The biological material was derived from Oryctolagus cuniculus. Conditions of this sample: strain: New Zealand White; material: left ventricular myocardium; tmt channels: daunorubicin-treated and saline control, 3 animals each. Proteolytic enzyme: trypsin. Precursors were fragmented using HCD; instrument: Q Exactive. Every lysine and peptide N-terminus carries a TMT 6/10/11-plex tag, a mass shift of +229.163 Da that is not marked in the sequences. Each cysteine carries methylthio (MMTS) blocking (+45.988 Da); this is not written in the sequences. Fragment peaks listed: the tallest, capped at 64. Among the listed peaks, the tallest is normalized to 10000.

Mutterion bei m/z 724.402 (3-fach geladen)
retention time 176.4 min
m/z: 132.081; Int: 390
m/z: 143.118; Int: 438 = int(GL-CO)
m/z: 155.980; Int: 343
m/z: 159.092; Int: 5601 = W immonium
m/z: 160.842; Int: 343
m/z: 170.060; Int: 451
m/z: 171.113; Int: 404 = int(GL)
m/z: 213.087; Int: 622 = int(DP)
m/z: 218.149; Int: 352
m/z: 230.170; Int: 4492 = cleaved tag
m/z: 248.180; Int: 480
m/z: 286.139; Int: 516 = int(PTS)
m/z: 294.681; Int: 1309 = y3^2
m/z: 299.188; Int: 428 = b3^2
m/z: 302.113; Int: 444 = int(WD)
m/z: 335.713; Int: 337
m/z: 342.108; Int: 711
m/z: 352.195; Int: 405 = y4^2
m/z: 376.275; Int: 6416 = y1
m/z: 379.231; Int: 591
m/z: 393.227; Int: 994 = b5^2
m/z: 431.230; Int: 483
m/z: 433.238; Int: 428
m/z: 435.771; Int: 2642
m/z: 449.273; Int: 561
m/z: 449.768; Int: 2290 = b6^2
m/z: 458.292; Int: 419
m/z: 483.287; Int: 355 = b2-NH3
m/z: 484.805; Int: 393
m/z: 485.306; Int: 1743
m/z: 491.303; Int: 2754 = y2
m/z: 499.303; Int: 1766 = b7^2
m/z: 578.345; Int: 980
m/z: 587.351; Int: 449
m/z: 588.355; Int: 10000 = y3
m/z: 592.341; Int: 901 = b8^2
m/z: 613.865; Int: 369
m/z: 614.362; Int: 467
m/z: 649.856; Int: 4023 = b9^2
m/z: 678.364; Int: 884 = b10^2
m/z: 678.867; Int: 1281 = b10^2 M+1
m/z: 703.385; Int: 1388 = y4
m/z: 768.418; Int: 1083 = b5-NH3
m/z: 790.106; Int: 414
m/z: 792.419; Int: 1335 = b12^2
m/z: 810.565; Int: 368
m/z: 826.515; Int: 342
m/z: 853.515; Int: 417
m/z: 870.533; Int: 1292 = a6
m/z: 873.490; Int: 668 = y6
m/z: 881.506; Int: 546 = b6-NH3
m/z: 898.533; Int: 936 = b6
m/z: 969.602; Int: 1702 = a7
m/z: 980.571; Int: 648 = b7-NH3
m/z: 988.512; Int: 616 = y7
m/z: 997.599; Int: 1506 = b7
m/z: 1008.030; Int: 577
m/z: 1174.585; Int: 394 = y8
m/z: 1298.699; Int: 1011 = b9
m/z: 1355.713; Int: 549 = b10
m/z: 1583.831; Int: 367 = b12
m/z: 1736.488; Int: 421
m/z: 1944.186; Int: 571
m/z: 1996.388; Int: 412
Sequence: NRPTSIVWDGLDPDK (99%)
Modified residues: only the fixed ones
Formula: C91[13C]8H157N23[15N]2O29
Monoisotopic mass: 2170.1788 Da
Explained intensity: 79%
Bonds covered: 11 of 14
Measured neutral mass: 2170.184 Da
Residues whose order the peaks leave open: N1-P3, T4-S5